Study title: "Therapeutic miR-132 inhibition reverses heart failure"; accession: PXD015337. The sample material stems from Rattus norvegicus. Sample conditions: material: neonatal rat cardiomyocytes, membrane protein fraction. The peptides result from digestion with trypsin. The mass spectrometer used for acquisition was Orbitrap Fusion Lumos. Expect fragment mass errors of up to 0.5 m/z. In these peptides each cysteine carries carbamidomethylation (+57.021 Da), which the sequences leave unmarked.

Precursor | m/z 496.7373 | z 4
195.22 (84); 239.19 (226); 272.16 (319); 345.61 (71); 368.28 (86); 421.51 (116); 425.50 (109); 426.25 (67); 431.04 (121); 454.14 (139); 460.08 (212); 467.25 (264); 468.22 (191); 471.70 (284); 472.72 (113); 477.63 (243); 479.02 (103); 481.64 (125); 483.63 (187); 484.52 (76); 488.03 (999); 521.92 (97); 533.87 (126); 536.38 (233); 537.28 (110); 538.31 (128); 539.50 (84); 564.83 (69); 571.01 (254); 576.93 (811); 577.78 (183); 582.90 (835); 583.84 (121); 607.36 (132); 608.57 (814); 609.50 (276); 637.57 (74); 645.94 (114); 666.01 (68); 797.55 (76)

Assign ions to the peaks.
y4+ 536.38 | y5+ 607.36 | y11++ 666.01 | y15+++ 582.90 | b2+ 239.19 | b11++ 645.94 | b3+ or y9+++ 368.28 | y4+ 13C 537.28

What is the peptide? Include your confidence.
THESQALDRDHSADVFR
Est. probability: 99%